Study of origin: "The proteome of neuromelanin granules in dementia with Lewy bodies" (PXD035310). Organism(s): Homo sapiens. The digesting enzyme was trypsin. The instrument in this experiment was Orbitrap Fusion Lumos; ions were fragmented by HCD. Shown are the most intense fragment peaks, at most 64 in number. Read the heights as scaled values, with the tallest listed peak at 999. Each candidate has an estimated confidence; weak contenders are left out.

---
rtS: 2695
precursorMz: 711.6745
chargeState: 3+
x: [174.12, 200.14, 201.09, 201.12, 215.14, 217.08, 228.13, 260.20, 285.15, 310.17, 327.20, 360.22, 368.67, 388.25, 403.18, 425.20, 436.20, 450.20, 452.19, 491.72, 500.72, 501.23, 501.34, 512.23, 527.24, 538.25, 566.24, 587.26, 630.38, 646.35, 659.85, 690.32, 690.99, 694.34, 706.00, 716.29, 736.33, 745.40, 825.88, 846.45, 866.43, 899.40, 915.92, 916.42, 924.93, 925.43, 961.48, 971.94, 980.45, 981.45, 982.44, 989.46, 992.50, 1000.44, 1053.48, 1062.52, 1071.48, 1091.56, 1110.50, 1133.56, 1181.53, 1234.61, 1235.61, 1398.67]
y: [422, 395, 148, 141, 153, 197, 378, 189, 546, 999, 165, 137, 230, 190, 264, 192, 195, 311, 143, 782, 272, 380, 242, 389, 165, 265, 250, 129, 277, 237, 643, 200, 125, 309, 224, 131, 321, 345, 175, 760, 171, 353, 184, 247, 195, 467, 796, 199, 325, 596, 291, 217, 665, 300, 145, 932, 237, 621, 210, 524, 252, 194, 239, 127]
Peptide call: (+57.02)-VQAQHDYTATDTDELQLK
P(correct): 35%
Next best: VQAQH(+57.02)DYTATDTDELQLK - 10%
The peaks do not settle the modification site.
Explained peaks (top candidate):
TD internal: 217.08
y2+: 260.20
b2+: 285.15
b6++: 368.67
y3+: 388.25
b7++: 450.20
AQHD internal: 452.19
b8-H2O++: 491.72
b8++: 500.72
y4+: 501.34
b9-H2O++: 527.24
y5+: 630.38
p-NH3+++: 706.00
b6+: 736.33
y6+: 745.40
y7+: 846.45
b7+: 899.40
y16-H2O++: 915.92
y16-NH3++: 916.42
y16++: 924.93
y8+: 961.48
y17-NH3++: 980.45
b8-H2O+: 982.44
b8+: 1000.44
b9-H2O+: 1053.48
y9+: 1062.52
b9+: 1071.48
y10+: 1133.56
y11+: 1234.61
y11+ isotope: 1235.61